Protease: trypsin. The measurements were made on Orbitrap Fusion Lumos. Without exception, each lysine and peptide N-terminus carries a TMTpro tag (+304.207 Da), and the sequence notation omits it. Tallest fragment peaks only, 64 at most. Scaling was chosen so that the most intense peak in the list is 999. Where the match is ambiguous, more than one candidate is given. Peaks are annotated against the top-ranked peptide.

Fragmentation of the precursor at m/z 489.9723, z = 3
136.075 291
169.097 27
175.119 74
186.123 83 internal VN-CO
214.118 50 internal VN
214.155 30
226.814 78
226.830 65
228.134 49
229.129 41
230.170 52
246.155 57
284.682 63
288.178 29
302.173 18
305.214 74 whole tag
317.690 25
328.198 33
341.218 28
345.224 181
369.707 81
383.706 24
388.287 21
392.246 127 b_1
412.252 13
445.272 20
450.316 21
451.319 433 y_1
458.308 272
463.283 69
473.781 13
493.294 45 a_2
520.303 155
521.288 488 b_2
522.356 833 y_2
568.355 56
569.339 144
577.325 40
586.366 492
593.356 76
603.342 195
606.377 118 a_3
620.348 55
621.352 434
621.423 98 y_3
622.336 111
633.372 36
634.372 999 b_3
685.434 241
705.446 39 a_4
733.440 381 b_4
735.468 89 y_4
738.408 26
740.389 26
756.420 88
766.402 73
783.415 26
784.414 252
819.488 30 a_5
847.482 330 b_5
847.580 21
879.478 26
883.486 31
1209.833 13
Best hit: SELVNVAK
Reliability: 99%
PTMs: only the fixed ones
Formula: C53[13C]14H116N12[15N]4O19
Monoisotopic mass: 1466.8954 Da
Neutral mass: 1466.895 Da
Probable co-eluting peptide: SAGTYVQIVAR [z=3] - 175.119: y_1 | 246.155: y_2 | 345.224: y_3 | 458.308: y_4 | 463.283: b_2 | 520.303: b_3 | 586.366: y_5 | 621.352: b_4 | 685.434: y_6 | 784.414: b_5 | 883.486: b_6